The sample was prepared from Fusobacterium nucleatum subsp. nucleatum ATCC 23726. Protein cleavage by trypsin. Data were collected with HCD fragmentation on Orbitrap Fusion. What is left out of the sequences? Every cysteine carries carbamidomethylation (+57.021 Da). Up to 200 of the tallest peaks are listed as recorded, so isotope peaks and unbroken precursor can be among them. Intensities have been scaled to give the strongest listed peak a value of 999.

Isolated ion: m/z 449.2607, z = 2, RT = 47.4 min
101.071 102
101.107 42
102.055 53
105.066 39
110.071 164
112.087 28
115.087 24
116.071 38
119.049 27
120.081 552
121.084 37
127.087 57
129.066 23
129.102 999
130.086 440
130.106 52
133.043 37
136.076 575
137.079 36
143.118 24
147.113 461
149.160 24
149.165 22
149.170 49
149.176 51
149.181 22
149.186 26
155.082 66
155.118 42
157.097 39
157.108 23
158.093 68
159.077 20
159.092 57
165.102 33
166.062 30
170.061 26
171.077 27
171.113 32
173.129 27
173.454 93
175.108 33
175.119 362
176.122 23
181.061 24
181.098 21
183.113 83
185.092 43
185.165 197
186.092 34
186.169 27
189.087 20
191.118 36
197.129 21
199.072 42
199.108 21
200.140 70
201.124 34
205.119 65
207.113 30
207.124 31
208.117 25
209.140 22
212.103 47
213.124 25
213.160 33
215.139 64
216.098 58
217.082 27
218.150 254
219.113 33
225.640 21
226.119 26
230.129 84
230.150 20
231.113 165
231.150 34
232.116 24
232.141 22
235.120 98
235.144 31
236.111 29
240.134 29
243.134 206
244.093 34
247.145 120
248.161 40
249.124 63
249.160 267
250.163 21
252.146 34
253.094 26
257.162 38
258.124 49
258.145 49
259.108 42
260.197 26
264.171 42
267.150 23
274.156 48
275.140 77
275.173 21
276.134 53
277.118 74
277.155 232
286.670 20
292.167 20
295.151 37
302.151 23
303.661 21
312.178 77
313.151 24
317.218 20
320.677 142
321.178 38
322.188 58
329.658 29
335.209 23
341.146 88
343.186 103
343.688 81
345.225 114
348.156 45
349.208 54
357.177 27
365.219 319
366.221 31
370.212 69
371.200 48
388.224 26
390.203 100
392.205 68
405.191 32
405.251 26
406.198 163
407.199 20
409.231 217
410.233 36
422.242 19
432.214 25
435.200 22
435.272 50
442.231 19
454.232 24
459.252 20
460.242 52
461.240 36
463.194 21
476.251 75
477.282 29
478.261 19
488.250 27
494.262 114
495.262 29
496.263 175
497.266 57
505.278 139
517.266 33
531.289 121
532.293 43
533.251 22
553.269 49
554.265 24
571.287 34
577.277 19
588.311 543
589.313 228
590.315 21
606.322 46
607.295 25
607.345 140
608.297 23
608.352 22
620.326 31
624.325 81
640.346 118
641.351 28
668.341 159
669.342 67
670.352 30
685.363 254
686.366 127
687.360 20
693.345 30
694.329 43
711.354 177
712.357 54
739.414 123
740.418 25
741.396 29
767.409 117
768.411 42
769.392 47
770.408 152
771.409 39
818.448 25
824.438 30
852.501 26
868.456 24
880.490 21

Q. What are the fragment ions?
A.
| m/z | ion |
|---|---|
| 175.119 | y1 +R |
| 232.141 | y2 +G |
| 345.225 | y3 +I |
| 531.289 | y5 +GE |
| 588.311 | y6 +G |
| 685.363 | y7 +P |
| 343.186 | y7++ |
| 213.160 | b2 +VL |
| 157.108 | y1-H2O |
| 158.093 | y1-NH3 |
| 571.287 | y6-NH3 |
| 668.341 | y7-NH3 |
| 185.165 | a2 |
| 102.055 | immonium E |
| 112.087 | immonium R-NH3 |
| 176.122 | y1 isotope |
| 186.169 | a2 isotope |
| 343.688 | y7++ isotope |
| 532.293 | y5 isotope |
| 589.313 | y6 isotope |
| 590.315 | y6 2nd isotope |
| 669.342 | y7-NH3 isotope |
| 686.366 | y7 isotope |

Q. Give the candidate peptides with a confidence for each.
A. {"VLPGGEIGR": "confident"}
Probable co-eluting peptide: KYLEFAK/2 at m/z 449.76, with y1 147.113, y2 218.150, b2 292.167, y3 365.219, b3 405.251, y4 494.262, y5 607.345, y6 770.408